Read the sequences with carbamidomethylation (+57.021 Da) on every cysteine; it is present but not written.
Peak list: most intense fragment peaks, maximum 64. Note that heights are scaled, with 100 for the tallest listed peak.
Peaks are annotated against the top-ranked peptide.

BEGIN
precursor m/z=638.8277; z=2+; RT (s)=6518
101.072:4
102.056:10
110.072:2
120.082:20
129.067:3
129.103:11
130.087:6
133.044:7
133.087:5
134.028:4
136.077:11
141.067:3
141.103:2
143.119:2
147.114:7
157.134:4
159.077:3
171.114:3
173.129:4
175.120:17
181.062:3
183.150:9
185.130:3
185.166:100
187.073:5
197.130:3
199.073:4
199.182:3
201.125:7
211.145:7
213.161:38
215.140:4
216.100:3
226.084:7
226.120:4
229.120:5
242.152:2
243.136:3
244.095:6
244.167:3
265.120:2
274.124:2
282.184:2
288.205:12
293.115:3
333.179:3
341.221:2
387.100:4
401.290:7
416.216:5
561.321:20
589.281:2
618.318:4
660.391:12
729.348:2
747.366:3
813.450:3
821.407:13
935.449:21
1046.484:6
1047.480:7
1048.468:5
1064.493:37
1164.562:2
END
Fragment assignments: 175.120 (y1 +R), 288.205 (y2 +L), 401.290 (y3 +L), 561.321 (y4 +C), 660.391 (y5 +V), 935.449 (y7 +N[+0.9840]C), 1064.493 (y8 +E), 213.161 (b2 +LV), 1046.484 (y8-H2O), 185.166 (a2), 201.125 (int. VE-CO), 229.120 (int. VE), 274.124 (int. CL), 102.056 (imm E), 133.044 (imm C(cam)), 1047.480 (y8-H2O+i)
Matches:
1) LVEN[+0.9840]CVCLLR (99%)
Modified residues: deamidation on N4; Chemical formula: C53H93N15O17S2; Theoretical neutral mass: 1275.6315 Da; Precursor error: +7.3 ppm; Share of listed intensity explained: 58%; Bond coverage: 7 of 9; Source protein: Catenin delta-1 (CTNND1, O60716); Residues: 575-584

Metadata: The sample under study is from Homo sapiens. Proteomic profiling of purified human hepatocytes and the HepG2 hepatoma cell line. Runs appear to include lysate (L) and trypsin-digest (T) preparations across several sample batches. Conditions of this sample: method: Q Exactive, LC-MS/MS. The peptides result from digestion with trypsin. Peptide fragmentation: HCD.